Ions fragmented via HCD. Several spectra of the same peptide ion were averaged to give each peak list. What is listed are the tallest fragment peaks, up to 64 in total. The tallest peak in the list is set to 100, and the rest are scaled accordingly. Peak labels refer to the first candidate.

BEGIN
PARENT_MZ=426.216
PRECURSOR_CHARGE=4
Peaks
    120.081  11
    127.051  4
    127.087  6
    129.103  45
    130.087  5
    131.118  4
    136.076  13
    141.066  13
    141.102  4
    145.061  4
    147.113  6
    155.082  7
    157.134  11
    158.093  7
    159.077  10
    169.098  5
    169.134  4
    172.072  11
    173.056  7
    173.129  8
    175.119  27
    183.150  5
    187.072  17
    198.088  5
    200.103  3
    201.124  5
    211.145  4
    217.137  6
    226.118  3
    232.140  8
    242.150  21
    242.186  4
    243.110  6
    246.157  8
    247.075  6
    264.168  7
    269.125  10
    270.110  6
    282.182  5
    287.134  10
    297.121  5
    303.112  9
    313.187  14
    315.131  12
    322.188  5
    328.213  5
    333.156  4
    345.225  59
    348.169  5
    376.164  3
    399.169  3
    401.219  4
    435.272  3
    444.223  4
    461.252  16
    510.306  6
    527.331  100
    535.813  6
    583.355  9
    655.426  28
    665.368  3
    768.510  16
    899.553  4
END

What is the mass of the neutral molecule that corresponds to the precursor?
It comes to 1700.835 Da, via (m/z − 1.00728) × 4.

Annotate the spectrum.
- 158.093: y1-17
- 159.077: a2
- 175.119: y1
- 187.072: b2
- 243.110: int AGN
- 246.157: y2
- 264.168: y5^2+
- 282.182: int PAL
- 287.134: a4
- 297.121: b4-18
- 303.112: int GNM
- 315.131: b4
- 328.213: y6^2+
- 510.306: y5-17
- 527.331: y5
- 535.813: y10^2+
- 655.426: y6
- 768.510: y7
- 899.553: y8

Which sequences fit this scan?
ADGAMDAGNMLKPALAR - secure, 99%

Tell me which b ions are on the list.
b2 and b4.

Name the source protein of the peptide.
Chaperone protein ClpB (clpB, P63284), residues 289 to 305.